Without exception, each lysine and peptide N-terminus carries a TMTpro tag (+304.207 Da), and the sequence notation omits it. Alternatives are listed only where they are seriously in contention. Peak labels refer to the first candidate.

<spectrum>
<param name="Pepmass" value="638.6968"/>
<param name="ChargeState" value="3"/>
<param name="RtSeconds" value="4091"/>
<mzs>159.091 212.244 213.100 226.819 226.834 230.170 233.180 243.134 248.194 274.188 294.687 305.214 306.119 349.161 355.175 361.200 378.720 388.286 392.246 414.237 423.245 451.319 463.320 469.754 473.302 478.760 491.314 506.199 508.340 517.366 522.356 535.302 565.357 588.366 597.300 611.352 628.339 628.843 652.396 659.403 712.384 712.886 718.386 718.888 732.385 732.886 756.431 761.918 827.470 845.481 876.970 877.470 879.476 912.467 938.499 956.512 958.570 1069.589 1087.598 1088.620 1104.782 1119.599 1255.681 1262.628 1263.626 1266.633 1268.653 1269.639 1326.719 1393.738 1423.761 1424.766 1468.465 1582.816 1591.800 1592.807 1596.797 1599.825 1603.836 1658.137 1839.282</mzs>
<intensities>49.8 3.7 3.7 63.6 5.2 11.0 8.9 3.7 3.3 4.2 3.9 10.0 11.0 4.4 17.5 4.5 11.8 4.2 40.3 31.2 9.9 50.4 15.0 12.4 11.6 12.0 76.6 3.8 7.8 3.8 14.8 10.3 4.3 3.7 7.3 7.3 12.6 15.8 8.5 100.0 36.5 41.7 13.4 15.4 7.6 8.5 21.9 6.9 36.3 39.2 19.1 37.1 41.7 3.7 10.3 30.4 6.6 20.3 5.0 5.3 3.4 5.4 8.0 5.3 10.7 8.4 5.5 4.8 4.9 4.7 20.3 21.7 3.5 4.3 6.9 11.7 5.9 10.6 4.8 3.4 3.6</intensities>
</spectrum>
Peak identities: b4+ 659.403; b2+ 491.314; y1+ 451.319; immonium W 159.091; y10++ iso1 712.886; b1+ 392.246; b5+ 845.481; y10++ 712.384; y5+ 827.470; y5++ 414.237; y6+ 956.512; y4+ 756.431; y10+ iso1 1424.766; y7+ 1069.589; y10+ 1423.761; int. PAW 355.175; y8++ iso1 628.843; a2+ 463.320; y2+ 522.356; y8++ 628.339; y6-H2O++ 469.754; y6++ 478.760; y4++ 378.720; b2-H2O+ 473.302; int. AD[Dehydrated]H 306.119; y7++ 535.302; y6-H2O+ 938.499; intact tag 305.214; b11++ iso1 732.886; b11++ 732.385; int. PAWLE 597.300; y11++ 761.918; b6+ 958.570; b7+ 1087.598; y9+ 1326.719; int. LE 243.134; b3+ 588.366
Matches: {"SVPAWLEAD[Dehydrated]HAK": 0.70}
Precursor neutral mass: 1913.069 Da

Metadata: For digestion, trypsin was used. Mass spectrometer used: Orbitrap Fusion Lumos.